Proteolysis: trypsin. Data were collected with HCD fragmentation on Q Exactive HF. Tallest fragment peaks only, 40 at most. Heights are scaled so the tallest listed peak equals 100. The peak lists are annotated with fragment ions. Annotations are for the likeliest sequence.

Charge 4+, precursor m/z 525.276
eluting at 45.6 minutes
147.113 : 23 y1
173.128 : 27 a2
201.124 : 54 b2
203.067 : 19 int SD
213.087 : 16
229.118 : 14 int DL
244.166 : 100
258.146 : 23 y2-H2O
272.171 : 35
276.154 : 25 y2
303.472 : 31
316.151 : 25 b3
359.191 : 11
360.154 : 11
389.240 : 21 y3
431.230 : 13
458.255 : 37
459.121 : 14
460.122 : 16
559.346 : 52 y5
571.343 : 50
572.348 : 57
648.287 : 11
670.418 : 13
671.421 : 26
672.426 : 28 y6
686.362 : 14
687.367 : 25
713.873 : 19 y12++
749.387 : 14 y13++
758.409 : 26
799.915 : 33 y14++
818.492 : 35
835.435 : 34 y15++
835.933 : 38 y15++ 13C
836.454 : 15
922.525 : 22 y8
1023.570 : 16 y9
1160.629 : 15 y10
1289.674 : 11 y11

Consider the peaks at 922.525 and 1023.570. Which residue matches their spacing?
Measured gap 101.045 versus residue mass 101.048: a match to threonine (T).

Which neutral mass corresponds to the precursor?
That works out to 2097.075 Da: (m/z − 1.00728) × 4.

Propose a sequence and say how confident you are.
LSDLATAHEHTSYIGLLEK (very high)

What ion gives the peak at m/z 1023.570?
The peak at m/z 1023.570 is assigned to y9, which represents the last 9 residues (TSYIGLLEK), charge 1+.

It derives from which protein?
CG6459 protein (CG6459, A0APE4), residues 236 to 254; it is shared, with other genes numbering 1.